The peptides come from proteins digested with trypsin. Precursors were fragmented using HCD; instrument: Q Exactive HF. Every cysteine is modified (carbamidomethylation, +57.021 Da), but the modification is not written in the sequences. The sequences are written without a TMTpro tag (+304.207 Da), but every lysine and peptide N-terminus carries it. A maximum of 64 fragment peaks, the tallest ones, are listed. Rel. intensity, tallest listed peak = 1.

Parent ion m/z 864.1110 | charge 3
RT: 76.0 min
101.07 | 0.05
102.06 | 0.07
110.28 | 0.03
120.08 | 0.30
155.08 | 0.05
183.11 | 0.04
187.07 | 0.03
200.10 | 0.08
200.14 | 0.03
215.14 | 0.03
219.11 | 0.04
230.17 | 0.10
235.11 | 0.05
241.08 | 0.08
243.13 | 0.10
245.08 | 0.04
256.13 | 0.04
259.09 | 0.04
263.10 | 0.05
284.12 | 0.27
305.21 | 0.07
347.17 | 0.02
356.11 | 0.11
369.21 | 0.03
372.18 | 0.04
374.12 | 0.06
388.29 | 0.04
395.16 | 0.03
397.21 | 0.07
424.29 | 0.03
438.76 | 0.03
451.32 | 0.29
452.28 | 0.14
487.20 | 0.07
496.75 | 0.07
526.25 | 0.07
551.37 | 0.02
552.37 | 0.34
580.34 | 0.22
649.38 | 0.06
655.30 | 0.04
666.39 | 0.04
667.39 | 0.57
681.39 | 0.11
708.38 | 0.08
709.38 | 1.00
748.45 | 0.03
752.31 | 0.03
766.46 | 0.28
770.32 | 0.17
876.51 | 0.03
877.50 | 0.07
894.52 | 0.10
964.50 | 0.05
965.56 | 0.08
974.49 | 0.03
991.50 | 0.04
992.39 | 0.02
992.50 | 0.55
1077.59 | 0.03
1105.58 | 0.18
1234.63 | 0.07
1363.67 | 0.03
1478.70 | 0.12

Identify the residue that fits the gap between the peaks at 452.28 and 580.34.
The match is glutamine (Q): gap 128.06, residue mass 128.06.

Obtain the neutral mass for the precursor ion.
2589.311 Da = 3 × (m/z − 1.00728).

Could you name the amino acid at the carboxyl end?
The residue is lysine (K).

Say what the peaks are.
101.07 Q immonium; 102.06 E immonium; 120.08 F immonium; 155.08 PG internal; 187.07 GE internal; 200.10 AQ internal; 215.14 EI-28 internal; 219.11 FA internal; 235.11 DF-28 internal; 241.08 EE-18 internal; 243.13 EI internal; 245.08 ED internal; 259.09 EE internal; 263.10 DF internal; 284.12 EPG internal; 305.21 intact tag; 347.17 FAQ internal; 356.11 EED-18 internal; 372.18 EIE internal; 374.12 EED internal; 397.21 PGEI internal; 424.29 a1; 438.76 y5-18^2; 451.32 y1; 452.28 b1; 487.20 IEED internal; 526.25 PGEIE internal; 552.37 y2; 580.34 b2; 649.38 y3-18; 655.30 PGEIEE internal; 667.39 y3; 681.39 a3; 709.38 b3; 748.45 y4-18; 766.46 y4; 876.51 y5-18; 877.50 y5-17; 894.52 y5; 964.50 a6; 965.56 y6; 974.49 b6-18; 992.50 b6; 1077.59 a7; 1105.58 b7; 1234.63 b8; 1363.67 b9; 1478.70 b10

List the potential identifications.
FQEPGEIEEDFAQVDTK
Probability: 99%
Other possibilities: none in contention

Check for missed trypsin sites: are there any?
Zero.

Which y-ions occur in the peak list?
y1, y2, y3, y4, y5 and y6.

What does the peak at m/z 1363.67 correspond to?
The peak at m/z 1363.67 belongs to b9, i.e. the first 9 residues (FQEPGEIEE), charge 1+.